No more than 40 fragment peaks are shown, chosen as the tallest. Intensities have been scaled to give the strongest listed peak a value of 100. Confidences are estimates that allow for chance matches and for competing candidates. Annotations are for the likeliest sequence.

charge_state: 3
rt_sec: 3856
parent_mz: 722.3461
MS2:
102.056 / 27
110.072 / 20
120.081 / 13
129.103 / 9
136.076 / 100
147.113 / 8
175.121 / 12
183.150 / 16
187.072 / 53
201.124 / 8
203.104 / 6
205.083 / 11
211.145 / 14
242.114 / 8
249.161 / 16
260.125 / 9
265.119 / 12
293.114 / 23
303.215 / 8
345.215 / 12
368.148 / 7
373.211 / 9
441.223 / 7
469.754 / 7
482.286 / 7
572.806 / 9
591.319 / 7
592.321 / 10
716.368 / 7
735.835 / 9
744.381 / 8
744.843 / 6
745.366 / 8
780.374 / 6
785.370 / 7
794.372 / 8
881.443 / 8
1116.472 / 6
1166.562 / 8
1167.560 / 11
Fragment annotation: 205.083 is y2 +EG, 368.148 is y3 +Y, 203.104 is b2 +TT, 260.125 is b3 +G, 373.211 is b4 +I, 744.843 is b15²⁺, 794.372 is b16²⁺ +V, 187.072 is y2-H2O, 242.114 is b3-H2O, 735.835 is b15-H2O²⁺, 785.370 is b16-H2O²⁺, 345.215 is a4, 183.150 is internal PI-CO, 201.124 is internal VT, 211.145 is internal PI, 265.119 is internal YE-CO, 293.114 is internal YE, 102.056 is imm(E), 110.072 is imm(H), 136.076 is imm(Y)
Assignment: TTGIVM(ox)DSGDGVTHTVPIYEG (90%)
Calculated mass: 2163.9994 Da
Error: +7.9 ppm
Cleavages seen: 7 of 20
Measured neutral mass: 2164.016 Da
Order not shown by the fragments: V5-T15, P17-I18, E20-G21

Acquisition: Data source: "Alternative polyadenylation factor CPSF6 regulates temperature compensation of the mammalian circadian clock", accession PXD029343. Species of origin: Homo sapiens. Proteins were digested with trypsin. Tandem mass spectra were obtained on Q Exactive HF by means of HCD fragmentation.